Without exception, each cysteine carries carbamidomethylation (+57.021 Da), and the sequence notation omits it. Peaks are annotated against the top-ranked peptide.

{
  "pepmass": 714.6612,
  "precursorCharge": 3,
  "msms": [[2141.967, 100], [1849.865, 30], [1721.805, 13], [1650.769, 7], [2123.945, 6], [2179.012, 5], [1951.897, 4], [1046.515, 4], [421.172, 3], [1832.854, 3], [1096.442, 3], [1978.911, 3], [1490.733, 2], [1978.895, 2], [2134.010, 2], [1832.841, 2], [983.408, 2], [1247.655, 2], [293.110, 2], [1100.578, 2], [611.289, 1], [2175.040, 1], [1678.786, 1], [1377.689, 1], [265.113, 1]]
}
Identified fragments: 2141.97 p, 1849.87 y15, 1721.81 y14, 1650.77 y13, 421.17 b3, 1978.91 y16, 1490.73 y12, 1832.84 y15-NH3, 1247.66 y10, 293.11 b2, 1100.58 y9
Peptide: YEQACNEFTTHVM[Oxidation]NLLR (90%)
Modifications: oxidation on M13 | Chemical formula: C91H140N26O30S2 | Theoretical neutral mass: 2140.9670 Da | Share of listed intensity explained: 82% | Neutral mass: 2140.962 Da

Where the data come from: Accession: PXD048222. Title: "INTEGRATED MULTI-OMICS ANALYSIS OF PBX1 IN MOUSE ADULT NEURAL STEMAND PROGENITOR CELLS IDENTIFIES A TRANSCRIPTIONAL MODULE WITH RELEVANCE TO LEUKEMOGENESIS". Origin (species): Mus musculus. Proteins were cut into peptides with trypsin. Mass spectrometer used: timsTOF Pro 2. The software merged each recognised isotope cluster into one peak at charge 1.